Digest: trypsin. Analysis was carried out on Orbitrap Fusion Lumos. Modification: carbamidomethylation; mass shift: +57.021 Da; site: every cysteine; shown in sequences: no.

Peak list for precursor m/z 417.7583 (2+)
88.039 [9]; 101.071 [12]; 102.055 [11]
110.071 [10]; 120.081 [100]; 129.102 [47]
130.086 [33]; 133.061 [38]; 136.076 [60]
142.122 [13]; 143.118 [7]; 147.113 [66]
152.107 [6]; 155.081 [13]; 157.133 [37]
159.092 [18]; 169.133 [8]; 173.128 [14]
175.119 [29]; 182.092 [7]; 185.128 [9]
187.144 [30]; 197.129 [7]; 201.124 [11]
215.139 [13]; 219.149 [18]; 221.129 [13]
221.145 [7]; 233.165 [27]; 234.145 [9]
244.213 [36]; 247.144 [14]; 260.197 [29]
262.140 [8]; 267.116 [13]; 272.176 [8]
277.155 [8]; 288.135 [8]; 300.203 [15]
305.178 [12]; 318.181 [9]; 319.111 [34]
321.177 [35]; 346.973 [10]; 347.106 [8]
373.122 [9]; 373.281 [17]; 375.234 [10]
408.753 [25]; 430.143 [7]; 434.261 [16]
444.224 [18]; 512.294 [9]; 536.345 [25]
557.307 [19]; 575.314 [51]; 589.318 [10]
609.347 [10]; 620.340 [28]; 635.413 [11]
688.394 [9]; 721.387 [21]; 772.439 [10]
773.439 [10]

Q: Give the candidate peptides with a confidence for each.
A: QAVYLLK (almost certain)

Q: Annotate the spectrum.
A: a1 (101.071), y1-H2O (129.102), y1-NH3 (130.086), imm. Y (136.076), y1 (147.113), b2-H2O (182.092), y2 (260.197), y3 (373.281), p-H2O 2+ (408.753), b4-H2O (444.224), y4 (536.345), b5-H2O (557.307), b5 (575.314), y5 (635.413)

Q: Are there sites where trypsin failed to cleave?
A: Zero missed sites.